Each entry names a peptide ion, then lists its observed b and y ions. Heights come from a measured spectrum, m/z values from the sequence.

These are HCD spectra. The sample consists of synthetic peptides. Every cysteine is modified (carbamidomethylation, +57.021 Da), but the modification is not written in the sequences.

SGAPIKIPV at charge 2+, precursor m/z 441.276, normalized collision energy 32
145.061	65	b2
215.139	88	y2
216.098	17	b3
313.151	6	b4
328.223	15	y3
333.731	100	y6^2
369.250	2	y7^2
426.235	8	b5
456.318	10	y4
554.330	5	b6
569.402	9	y5
666.455	7	y6
667.414	19	b7

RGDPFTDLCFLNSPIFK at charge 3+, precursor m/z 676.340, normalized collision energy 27
147.113	14	y1
287.143	5	b5^2
294.181	19	y2
329.157	19	b3
337.666	5	b6^2
395.180	12	b7^2
407.265	2	y3
409.742	3	y7^2
426.210	8	b4
451.722	18	b8^2
483.276	6	y8^2
504.318	33	y4
531.737	11	b9^2
563.292	11	y9^2
573.278	21	b5
591.350	28	y5
605.271	9	b10^2
619.834	1	y10^2
661.814	3	b11^2
674.326	13	b6
705.393	87	y6
718.835	1	b12^2
762.351	12	b13^2
789.353	100	b7
810.877	1	b14^2
818.477	61	y7
867.419	2	b15^2
902.437	54	b8
965.545	67	y8
1062.467	41	b9
1125.576	34	y9
1209.536	28	b10
1238.660	3	y10
1322.620	5	b11
1353.687	2	y11
1523.695	2	b13

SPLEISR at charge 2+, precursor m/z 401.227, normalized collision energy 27
175.119	6	y1
185.092	29	b2
262.151	9	y2
298.176	8	b3
309.184	3	y5^2
357.711	100	y6^2
375.235	38	y3
427.219	6	b4
504.278	88	y4
617.362	92	y5
627.335	2	b6
714.414	7	y6

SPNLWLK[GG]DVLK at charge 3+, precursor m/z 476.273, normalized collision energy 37
147.113	100	y1
185.092	48	b2
260.197	61	y2
299.135	48	b3
359.265	38	y3
412.219	75	b4
474.292	86	y4
564.842	7	y8^2
598.298	30	b5
711.382	15	b6
716.430	74	y5
829.514	36	y6
1015.594	16	y7
1128.678	6	y8

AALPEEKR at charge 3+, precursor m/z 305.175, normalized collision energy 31
143.081	10	b2
175.119	38	y1
303.214	31	y2
329.680	100	y5^2
353.218	3	b4
386.222	2	y6^2
432.257	31	y3
561.299	52	y4
658.352	63	y5

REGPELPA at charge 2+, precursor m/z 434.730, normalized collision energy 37
187.108	85	y2
286.151	2	b2
343.172	6	b3
440.225	4	b4
569.268	100	b5
682.352	18	b6